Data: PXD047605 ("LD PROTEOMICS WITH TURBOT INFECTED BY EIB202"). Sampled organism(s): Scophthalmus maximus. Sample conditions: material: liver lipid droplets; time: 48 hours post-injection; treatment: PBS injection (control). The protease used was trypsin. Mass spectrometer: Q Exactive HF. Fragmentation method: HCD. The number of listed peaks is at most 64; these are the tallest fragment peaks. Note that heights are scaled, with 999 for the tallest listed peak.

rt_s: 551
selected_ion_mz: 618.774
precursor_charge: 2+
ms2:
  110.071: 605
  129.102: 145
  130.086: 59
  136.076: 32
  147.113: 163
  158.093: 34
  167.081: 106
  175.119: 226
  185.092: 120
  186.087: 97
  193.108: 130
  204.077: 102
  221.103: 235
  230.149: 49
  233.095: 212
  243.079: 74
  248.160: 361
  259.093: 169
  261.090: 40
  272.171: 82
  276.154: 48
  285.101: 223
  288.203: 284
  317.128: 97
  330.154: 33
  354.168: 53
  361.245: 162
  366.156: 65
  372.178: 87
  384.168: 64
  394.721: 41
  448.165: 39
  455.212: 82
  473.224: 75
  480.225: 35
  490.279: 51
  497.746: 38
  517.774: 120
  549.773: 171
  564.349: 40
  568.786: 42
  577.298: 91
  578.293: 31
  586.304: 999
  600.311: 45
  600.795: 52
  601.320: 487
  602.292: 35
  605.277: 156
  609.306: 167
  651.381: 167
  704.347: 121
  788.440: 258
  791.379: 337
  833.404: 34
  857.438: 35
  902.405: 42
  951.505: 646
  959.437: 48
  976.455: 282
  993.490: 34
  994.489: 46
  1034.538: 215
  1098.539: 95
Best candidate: EMGQSVDDVEK
Assignment confidence: 0.99
Observed mass: 1235.533 Da
Fragment annotation: y1-H2O 129.102; y1-NH3 130.086; y1 147.113; a2 233.095; b2-H2O 243.079; b2 261.090; y2 276.154; y4-NH3 473.224; y9-NH3^2+ 480.225; y5 605.277; y6 704.347; y7 791.379; y8-NH3 902.405; y9-NH3 959.437; y9 976.455